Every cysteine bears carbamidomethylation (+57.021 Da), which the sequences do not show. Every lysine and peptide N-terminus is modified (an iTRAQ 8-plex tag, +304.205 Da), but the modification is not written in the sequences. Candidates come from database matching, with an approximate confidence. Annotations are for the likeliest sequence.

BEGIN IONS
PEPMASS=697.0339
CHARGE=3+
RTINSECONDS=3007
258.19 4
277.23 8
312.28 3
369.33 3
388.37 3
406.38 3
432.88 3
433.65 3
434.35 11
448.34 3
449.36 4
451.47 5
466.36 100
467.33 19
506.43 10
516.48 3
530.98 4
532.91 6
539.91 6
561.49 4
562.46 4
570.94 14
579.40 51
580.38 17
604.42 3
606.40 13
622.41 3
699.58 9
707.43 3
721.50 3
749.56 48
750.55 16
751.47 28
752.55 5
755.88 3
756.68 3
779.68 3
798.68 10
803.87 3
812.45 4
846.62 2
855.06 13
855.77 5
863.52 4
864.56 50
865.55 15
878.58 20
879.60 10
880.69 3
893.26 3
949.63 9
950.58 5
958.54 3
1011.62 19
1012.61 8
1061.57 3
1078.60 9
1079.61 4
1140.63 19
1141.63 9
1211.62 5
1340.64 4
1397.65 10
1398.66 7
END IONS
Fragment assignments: 312.28 is y2+, 369.33 is y3+, 406.38 is a1+, 434.35 is b1+, 448.34 is y4-H2O+, 449.36 is y4-NH3+, 466.36 is y4+, 467.33 is y4+ M+1, 506.43 is b6++, 530.98 is y10-H2O++, 539.91 is y10++, 561.49 is y5-H2O+, 570.94 is b7++, 579.40 is y5+, 580.38 is y5+ M+1, 606.40 is b8++, 622.41 is b3+, 699.58 is b10++, 749.56 is y7+, 750.55 is y7+ M+1, 751.47 is b4+, 752.55 is b4+ M+1, 755.88 is b11++, 812.45 is b12++, 846.62 is b5-H2O+, 864.56 is b5+, 865.55 is b5+ M+1, 878.58 is y8+, 879.60 is y8+ M+1, 949.63 is y9+, 950.58 is y9+ M+1, 1011.62 is b6+, 1012.61 is b6+ M+1, 1078.60 is y10+, 1079.61 is y10+ M+1, 1140.63 is b7+, 1141.63 is b7+ M+1, 1211.62 is b8+, 1340.64 is b9+, 1397.65 is b10+, 1398.66 is b10+ M+1
Assignment: ESTELFEAEGILPGHR (very strong)
PTMs: only the fixed ones
Calculated mass: 2088.0794 Da
Precursor mass error: +0.2 ppm
Matched intensity: 86%
Bond coverage: 13 of 15
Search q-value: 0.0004
Source protein: NADH:ubiquinone oxidoreductase subunit V3 (Ndufv3, G3V644)
Position in protein: 269-284

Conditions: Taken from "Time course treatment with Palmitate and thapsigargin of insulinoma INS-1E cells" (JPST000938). This one is from Rattus rattus. Recorded for this sample: material: INS-1E insulinoma cells; strain: INS-1E. The proteins underwent trypsin digestion. Mass spectrometer LTQ Orbitrap Velos, fragmentation CID. MS2 resolution: low (0.5 m/z tolerance).